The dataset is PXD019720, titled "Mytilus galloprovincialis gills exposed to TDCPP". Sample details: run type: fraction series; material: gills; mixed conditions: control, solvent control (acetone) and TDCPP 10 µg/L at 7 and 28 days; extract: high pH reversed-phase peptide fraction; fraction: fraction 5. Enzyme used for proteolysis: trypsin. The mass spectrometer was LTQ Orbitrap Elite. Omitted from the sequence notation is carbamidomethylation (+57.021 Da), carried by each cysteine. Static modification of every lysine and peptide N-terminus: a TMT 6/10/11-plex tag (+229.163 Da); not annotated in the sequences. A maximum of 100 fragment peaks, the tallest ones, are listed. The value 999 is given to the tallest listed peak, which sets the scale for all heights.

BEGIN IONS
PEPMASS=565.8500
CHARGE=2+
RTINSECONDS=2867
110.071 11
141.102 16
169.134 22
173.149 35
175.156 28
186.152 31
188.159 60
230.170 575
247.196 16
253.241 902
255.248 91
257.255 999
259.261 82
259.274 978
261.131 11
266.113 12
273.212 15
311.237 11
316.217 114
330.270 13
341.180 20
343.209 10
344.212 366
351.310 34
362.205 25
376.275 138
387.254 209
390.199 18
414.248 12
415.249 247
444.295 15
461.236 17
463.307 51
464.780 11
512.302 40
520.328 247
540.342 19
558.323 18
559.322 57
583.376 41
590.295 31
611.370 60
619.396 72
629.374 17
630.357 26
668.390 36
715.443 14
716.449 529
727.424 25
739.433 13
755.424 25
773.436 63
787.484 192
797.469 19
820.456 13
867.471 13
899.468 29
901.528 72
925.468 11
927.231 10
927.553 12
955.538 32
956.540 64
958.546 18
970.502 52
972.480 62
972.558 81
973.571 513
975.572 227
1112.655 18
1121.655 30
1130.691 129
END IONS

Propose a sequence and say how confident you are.
  NAPVGSK - 99%

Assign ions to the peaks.
376.275 = y1, 463.307 = y2, 520.328 = y3, 619.396 = y4, 716.449 = y5, 787.484 = y6, 344.212 = b1, 415.249 = b2, 512.302 = b3, 611.370 = b4, 668.390 = b5, 755.424 = b6, 316.217 = a1, 387.254 = a2, 583.376 = a4, 727.424 = a6, 1130.691 = precursor, 341.180 = int PVGS, 230.170 = whole tag

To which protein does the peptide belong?
Actin-related protein 2/3 complex subunit 5 (MGAL_10B032881, A0A8B6DAL8), residues 60 to 66.

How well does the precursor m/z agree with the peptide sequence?
Against the calculated m/z of 565.8503, the error is -0.6 ppm.

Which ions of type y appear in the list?
y1, y2, y3, y4, y5 and y6.